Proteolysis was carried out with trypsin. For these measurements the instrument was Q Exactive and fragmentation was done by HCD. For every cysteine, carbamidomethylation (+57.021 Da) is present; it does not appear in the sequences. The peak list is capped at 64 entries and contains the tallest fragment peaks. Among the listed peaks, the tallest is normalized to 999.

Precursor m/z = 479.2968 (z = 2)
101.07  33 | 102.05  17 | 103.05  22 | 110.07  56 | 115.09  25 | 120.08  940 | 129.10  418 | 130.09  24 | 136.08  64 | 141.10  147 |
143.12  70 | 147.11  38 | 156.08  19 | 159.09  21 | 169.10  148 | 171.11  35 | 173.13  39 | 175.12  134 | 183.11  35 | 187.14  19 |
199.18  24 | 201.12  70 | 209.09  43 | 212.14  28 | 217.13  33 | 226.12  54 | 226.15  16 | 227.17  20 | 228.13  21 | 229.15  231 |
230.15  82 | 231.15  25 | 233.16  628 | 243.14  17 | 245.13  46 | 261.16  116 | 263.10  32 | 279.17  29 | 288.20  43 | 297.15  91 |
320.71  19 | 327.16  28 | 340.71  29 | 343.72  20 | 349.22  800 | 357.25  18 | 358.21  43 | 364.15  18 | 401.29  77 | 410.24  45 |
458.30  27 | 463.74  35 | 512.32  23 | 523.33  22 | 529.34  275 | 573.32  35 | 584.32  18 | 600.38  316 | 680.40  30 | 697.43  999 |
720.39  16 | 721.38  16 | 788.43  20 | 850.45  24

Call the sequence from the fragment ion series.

Converting the precursor at m/z 479.2968 (2+) to neutral mass gives 956.579 Da.

The y ladder begins at 19.018 (water plus a proton) and is read from the C-terminus:
y1 175.12: +156.10 = R
y2 288.20: +113.08 = L/I
y3 401.29: +113.09 = L/I
y4 529.34: +128.05 = Q
y5 600.38: +71.04 = A
y6 697.43: +97.05 = P
Spacing between the final y ion and MH+: 260.16 = a gap that could be F + L/I

b series (read from the N-terminus; start 1.007, a proton):
b2 261.16: +260.15 = a gap that could be F + L/I
b3 358.21: +97.05 = P

Combined: [gap 260.15]PAQLLR. These steps give only the mass of each gap. Mass does not tell L from I, so L stands for either.

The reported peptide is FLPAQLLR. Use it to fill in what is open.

Gap 260.15 -> FL (260.152)
Peptide mass: 956.581 Da (calculated).

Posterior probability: 0.99
Peak assignments: 175.12 [y1 +R], 288.20 [y2 +L], 401.29 [y3 +L], 529.34 [y4 +Q], 600.38 [y5 +A], 697.43 [y6 +P], 349.22 [y6(2+)], 261.16 [b2 +FL], 358.21 [b3 +P], 512.32 [y4-NH3], 680.40 [y6-NH3], 340.71 [y6-NH3(2+)], 233.16 [a2], 141.10 [internal PA-CO], 169.10 [internal PA], 199.18 [internal LL-CO], 227.17 [internal LL], 297.15 [internal PAQ], 410.24 [internal LPAQ], 101.07 [Imm-Q], 120.08 [Imm-F]